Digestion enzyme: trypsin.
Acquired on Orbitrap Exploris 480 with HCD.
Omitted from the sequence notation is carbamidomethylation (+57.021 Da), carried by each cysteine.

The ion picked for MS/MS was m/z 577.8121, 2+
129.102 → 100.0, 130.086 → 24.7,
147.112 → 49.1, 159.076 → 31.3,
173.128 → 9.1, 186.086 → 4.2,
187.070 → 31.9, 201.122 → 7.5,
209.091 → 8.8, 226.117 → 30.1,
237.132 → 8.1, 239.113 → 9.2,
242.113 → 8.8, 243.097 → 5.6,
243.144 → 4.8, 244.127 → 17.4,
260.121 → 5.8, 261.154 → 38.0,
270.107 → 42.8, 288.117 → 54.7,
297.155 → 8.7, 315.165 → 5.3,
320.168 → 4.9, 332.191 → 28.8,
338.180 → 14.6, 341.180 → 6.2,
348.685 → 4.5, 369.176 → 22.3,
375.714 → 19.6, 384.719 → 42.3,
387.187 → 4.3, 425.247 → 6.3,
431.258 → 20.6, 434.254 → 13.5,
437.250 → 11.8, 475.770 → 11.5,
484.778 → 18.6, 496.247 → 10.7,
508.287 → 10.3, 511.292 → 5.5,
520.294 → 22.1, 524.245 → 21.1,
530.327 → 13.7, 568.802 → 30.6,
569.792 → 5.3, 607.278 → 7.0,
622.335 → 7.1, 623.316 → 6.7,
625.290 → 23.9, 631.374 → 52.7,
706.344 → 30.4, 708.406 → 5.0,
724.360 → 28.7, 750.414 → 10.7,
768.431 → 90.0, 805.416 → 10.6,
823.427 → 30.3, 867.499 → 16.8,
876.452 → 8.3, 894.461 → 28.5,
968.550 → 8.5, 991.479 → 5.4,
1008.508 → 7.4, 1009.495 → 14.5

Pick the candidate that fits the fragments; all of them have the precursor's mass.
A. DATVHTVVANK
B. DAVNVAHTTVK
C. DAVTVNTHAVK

Option A.

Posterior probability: 0.99
Interpreted peaks: {"129.102": "y1-H2O+", "130.086": "y1-NH3+", "147.112": "y1+", "159.076": "a2+", "173.128": "int TV-CO", "186.086": "int AN", "187.070": "b2+", "201.122": "int TV", "237.132": "int VH", "239.113": "int HT", "243.144": "y2-H2O+", "244.127": "y2-NH3+", "260.121": "a3+", "261.154": "y2+", "270.107": "b3-H2O+", "288.117": "b3+", "315.165": "y3-NH3+", "320.168": "int TVH-H2O", "332.191": "y3+", "338.180": "int TVH", "369.176": "b4-H2O+", "375.714": "y7-H2O++", "384.719": "y7++", "387.187": "b4+", "425.247": "y8-H2O++", "431.258": "y4+", "434.254": "y8++", "437.250": "int VHTV", "475.770": "y9-H2O++", "484.778": "y9++", "496.247": "b10-NH3++", "511.292": "y10-H2O++", "520.294": "y10++", "524.245": "b5+", "530.327": "y5+", "568.802": "precursor-H2O++", "607.278": "b6-H2O+", "625.290": "b6+", "631.374": "y6+", "706.344": "b7-H2O+", "724.360": "b7+", "750.414": "y7-H2O+", "768.431": "y7+", "805.416": "b8-H2O+", "823.427": "b8+", "867.499": "y8+", "876.452": "b9-H2O+", "894.461": "b9+", "968.550": "y9+", "991.479": "b10-NH3+", "1008.508": "b10+"}